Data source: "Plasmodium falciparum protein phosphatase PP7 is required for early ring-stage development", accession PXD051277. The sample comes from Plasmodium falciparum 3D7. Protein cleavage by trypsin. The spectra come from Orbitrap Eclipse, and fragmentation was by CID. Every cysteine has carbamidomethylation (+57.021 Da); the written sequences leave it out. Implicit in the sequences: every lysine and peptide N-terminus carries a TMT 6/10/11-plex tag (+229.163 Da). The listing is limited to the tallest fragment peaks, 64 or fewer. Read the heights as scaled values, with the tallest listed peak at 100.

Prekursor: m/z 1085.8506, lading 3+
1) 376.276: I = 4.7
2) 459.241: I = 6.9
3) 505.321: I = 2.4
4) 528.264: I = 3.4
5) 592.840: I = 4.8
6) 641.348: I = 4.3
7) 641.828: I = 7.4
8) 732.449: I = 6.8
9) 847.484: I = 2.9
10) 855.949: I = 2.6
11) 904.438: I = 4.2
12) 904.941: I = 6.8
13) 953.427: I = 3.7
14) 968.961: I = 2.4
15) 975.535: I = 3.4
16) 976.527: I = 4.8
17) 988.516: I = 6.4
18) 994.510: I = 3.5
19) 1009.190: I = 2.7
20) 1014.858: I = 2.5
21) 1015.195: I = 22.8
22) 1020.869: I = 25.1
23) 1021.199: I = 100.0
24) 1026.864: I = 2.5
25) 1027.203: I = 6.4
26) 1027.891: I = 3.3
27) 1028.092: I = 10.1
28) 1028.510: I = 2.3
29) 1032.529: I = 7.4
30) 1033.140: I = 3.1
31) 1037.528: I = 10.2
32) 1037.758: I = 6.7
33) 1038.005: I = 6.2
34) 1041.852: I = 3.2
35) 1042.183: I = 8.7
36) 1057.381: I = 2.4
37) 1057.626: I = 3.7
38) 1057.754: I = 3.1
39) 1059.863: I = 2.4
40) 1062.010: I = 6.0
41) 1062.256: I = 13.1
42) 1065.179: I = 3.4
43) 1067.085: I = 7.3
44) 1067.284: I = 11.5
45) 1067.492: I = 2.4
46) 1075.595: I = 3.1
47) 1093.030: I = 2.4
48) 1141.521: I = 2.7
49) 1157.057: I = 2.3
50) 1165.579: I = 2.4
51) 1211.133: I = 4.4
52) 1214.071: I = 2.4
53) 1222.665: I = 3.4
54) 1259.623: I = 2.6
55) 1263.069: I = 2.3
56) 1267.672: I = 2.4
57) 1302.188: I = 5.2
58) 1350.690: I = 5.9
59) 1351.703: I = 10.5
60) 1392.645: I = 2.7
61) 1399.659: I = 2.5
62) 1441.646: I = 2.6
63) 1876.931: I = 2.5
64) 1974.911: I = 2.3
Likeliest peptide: NDS[Phospho]IAKDS[Phospho]LNNDEFVENNLEK
Reliability: 90%
Not ruled out: -
PTMs: phosphorylation on S3 and phosphorylation on S8; Formula: C124[13C]12H220N31[15N]3O53P2; Monoisotopic mass: 3254.5354 Da; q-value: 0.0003
Peaks accounted for:
376.276 → y1
459.241 → b2
505.321 → y2
528.264 → b3-H3PO4
592.840 → b7-H3PO4^2
641.348 → b4-H3PO4
641.828 → b7^2
732.449 → y4
904.438 → b12-H3PO4^2
904.941 → b12-H3PO4^2+i
953.427 → b12^2
968.961 → b13-H3PO4^2
975.535 → y6